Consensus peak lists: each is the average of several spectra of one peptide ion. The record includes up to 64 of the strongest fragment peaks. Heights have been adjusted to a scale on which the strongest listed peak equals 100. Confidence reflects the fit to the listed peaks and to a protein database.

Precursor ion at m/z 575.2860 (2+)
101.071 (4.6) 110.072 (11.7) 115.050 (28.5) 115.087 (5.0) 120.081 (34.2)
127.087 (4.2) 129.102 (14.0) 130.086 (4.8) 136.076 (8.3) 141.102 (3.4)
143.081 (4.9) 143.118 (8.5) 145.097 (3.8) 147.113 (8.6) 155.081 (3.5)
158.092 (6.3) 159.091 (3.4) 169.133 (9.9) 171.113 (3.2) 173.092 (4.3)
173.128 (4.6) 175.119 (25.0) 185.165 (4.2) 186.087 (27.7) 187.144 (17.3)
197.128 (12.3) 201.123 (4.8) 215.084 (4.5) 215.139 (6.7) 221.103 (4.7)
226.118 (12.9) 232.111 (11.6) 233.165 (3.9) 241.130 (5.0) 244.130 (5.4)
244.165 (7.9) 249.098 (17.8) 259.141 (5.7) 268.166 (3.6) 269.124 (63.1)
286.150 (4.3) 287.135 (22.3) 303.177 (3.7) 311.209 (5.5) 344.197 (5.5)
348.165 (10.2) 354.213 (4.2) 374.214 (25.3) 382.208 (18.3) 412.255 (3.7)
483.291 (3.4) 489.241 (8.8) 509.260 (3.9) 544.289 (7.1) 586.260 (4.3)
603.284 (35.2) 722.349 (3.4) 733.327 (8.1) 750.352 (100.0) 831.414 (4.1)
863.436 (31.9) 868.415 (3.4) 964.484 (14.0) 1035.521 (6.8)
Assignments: 175.119 = y1 +R; 303.177 = y2 +Q; 374.214 = y3 +A; 489.241 = y4 +D; 603.284 = y5 +N; 750.352 = y6 +F; 863.436 = y7 +L; 964.484 = y8 +T; 1035.521 = y9 +A; 115.050 = b1 +[Carbamyl]-A; 186.087 = b2 +A; 287.135 = b3 +T; 286.150 = y2-NH3; 586.260 = y5-NH3; 733.327 = y6-NH3; 509.260 = y9-H2O++; 269.124 = b3-H2O; 382.208 = b4-H2O; 158.092 = a2; 259.141 = a3; 145.097 = internal-AT-CO; 155.081 = internal-AT-H2O; 173.092 = internal-AT; 187.144 = internal-TL-CO; 197.128 = internal-TL-H2O; 215.139 = internal-TL; 101.071 = imm. Q; 120.081 = imm. F
What it could be: {"[Carbamyl]-AATLFNDAQR": "99%"}
Protein match: Aminomethyltransferase (gcvT, P27248); Protein's organism: Escherichia coli; Order not shown by the fragments: none

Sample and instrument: Origin (species): Escherichia coli. Fragmentation was carried out by HCD.